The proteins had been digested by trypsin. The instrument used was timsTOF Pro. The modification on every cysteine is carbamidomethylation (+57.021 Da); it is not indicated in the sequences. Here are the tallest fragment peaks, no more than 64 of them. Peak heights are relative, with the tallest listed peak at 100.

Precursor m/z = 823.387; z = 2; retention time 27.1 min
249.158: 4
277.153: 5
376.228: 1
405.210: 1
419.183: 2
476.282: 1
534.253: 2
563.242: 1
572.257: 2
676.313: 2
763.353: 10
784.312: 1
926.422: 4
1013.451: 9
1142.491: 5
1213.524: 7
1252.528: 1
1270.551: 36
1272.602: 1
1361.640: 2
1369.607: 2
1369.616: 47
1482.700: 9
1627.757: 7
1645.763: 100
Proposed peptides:
#1 YLVGAESYSEKEDR (confidence 99%)
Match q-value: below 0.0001 | Neutral mass: 1644.759 Da | Order not shown by the fragments: E10-K11, E12-R14
Explained peaks: 1645.763 -> prec+ | 1369.616 -> y(12)+ | 1270.551 -> y(11)+ | 763.353 -> y(6)+ | 1482.700 -> y(13)+ | 1013.451 -> y(8)+ | 1213.524 -> y(10)+ | 277.153 -> b(2)+ | 1142.491 -> y(9)+ | 926.422 -> y(7)+ | 249.158 -> a(2)+ | 676.313 -> y(5)+ | 419.183 -> y(3)+ | 563.242 -> y(9)-NH3++ | 1252.528 -> y(11)-H2O+ | 376.228 -> b(3)+